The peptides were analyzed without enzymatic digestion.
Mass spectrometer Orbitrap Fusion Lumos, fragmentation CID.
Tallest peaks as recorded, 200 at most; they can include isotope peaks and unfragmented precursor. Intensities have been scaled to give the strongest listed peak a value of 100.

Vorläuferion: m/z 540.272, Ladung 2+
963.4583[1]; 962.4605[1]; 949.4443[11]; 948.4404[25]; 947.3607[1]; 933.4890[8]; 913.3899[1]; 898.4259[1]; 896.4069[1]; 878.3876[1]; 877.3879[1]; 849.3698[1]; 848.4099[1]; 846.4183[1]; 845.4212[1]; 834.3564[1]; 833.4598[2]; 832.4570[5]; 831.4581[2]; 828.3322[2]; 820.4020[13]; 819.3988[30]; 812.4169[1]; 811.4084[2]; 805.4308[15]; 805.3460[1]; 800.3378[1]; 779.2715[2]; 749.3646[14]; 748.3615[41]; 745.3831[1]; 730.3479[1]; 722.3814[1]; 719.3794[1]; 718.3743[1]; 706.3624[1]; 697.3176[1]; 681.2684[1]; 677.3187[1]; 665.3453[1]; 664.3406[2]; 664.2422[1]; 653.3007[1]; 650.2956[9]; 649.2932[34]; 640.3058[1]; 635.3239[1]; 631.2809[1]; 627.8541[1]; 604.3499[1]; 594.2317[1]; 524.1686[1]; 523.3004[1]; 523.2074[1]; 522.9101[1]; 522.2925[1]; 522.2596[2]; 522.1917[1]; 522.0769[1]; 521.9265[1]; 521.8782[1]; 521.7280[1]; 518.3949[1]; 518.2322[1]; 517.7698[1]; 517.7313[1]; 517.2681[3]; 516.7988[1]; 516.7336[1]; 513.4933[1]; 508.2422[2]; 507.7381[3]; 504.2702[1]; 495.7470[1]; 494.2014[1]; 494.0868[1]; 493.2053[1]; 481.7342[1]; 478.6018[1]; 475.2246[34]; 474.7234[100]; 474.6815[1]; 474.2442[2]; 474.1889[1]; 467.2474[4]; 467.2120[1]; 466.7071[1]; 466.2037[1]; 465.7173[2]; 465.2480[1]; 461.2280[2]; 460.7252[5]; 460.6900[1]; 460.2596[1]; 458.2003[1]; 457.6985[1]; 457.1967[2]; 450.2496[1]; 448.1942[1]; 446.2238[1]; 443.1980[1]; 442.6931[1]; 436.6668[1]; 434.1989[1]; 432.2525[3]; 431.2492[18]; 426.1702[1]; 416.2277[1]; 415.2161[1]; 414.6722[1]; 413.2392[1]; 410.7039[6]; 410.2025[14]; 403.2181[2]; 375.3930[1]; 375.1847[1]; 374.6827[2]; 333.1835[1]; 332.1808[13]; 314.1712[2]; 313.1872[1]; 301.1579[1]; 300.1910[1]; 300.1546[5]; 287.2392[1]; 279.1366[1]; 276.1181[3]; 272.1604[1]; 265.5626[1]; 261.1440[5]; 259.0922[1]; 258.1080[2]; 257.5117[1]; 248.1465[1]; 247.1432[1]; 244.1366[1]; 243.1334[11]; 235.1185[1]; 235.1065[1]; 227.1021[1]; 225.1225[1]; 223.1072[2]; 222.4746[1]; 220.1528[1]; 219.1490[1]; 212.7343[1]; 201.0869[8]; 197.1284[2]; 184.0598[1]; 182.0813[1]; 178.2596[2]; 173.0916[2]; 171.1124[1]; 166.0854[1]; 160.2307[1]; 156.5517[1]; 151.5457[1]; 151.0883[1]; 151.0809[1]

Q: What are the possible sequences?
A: HPEEGVVAEL 0.99

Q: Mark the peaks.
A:
- VA internal, 171.11
- AE-CO internal, 173.09
- AE internal, 201.09
- PE internal, 227.10
- b2, 235.12
- y2-H2O, 243.13
- y2-H2O isotope, 244.14
- EE internal, 259.09
- y2, 261.14
- VAE internal, 300.15
- VAE internal isotope, 301.16
- y3-H2O, 314.17
- y3, 332.18
- y3 isotope, 333.18
- b7^2, 374.68
- b7^2 isotope, 375.18
- b8^2, 410.20
- b8^2 isotope, 410.70
- y4-H2O, 413.24
- y4, 431.25
- y4 isotope, 432.25
- b9-H2O^2, 465.72
- b9^2, 474.72
- b9^2 isotope, 475.22
- b4, 493.21
- b6-H2O, 631.28
- b6, 649.29
- b6 isotope, 650.30
- b7-H2O, 730.35
- b7, 748.36
- b7 isotope, 749.36
- b8, 819.40
- b8 isotope, 820.40
- y8, 845.42
- b9, 948.44
- b9 isotope, 949.44

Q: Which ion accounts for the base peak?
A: The peak at m/z 474.7234 is b9^2: the first 9 residues (HPEEGVVAE), charge 2+.

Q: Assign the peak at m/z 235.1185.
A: The peak at m/z 235.1185 is b2: the first 2 residues (HP), charge 1+.

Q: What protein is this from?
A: CKLF-like MARVEL transmembrane domain-containing protein 5 (CMTM5, Q96DZ9), residues 11 to 20.

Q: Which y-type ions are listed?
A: y2, y3, y4 and y8.